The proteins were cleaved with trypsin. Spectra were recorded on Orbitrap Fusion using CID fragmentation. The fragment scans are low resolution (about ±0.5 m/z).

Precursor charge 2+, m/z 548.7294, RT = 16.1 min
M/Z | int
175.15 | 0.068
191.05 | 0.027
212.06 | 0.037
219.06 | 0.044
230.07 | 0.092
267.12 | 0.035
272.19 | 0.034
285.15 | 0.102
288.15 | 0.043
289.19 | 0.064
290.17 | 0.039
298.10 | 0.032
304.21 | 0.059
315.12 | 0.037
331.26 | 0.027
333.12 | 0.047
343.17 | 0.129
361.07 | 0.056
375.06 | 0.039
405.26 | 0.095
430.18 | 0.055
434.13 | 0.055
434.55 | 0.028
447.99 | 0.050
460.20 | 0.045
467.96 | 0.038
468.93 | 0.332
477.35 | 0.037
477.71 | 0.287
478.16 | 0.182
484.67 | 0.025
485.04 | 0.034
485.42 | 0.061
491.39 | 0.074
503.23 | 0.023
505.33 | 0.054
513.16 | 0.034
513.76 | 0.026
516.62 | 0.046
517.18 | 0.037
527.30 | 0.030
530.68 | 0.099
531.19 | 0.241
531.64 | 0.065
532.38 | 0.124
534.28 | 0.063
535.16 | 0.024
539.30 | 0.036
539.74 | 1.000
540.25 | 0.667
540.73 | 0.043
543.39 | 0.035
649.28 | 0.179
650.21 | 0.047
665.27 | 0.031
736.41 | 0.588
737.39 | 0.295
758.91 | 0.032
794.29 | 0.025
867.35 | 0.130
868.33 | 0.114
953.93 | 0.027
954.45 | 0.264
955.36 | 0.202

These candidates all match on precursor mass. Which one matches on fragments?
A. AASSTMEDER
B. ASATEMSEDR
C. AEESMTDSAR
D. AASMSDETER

D, AASMSDETER.

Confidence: confident
Labelled peaks: 175.15 y1, 304.21 y2, 405.26 y3, 534.28 y4, 649.28 y5, 736.41 y6, 867.35 y7, 954.45 y8, 477.71 y8^2, 230.07 b3, 468.93 y8-H2O^2, 212.06 b3-H2O, 343.17 b4-H2O, 430.18 b5-H2O, 333.12 a4, 539.74 precursor-H2O^2, 535.16 y4 M+1, 650.21 y5 M+1, 737.39 y6 M+1, 955.36 y8 M+1